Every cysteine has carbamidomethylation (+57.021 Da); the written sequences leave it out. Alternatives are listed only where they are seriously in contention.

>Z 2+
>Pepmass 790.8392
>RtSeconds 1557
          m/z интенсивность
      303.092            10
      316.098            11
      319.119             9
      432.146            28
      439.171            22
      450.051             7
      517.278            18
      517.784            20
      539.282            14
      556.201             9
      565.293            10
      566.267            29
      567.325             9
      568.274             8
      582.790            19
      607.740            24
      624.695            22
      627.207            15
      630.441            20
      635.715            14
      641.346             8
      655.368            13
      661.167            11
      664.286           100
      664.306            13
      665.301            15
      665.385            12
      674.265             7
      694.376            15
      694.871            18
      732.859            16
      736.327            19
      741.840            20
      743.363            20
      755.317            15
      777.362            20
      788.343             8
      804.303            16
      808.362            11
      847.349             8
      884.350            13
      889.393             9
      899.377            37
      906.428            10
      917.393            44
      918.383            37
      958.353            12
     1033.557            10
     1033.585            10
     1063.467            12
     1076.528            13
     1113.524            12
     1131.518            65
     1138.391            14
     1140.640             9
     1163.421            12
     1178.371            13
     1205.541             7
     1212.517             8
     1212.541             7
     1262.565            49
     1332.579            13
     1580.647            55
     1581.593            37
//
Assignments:
y5 664.286
y9 1131.518
y10 1262.565
b8 917.393
b8-H2O 899.377
y9^2+ 566.267
y3 439.171
y9-H3PO4^2+ isotope 517.784
precursor-H3PO4^2+ 741.840
y6 777.362
y10-H3PO4^2+ 582.790
y9-H3PO4^2+ 517.278
b7 804.303
y12^2+ 755.317
y11-NH3 1332.579
y9-H2O 1113.524
y9-H3PO4 1033.557
y7-NH3 889.393
Candidate: ACSMPQELPQS[+79.9663]PR [confident, 99%]
Chemical formula: C61H102N19O24PS2
Calculated mass: 1579.6524 Da
Precursor mass error: +7.2 ppm
Matched intensity: 43%
Taxon: Homo sapiens
Neutral mass: 1579.664 Da

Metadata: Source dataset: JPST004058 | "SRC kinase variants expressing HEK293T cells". The sample was sourced from Homo sapiens. Sample conditions: strain: HEK293T; material: cell lysate; extract: TiO2 phosphopeptide enrichment. Protease for the digest: trypsin.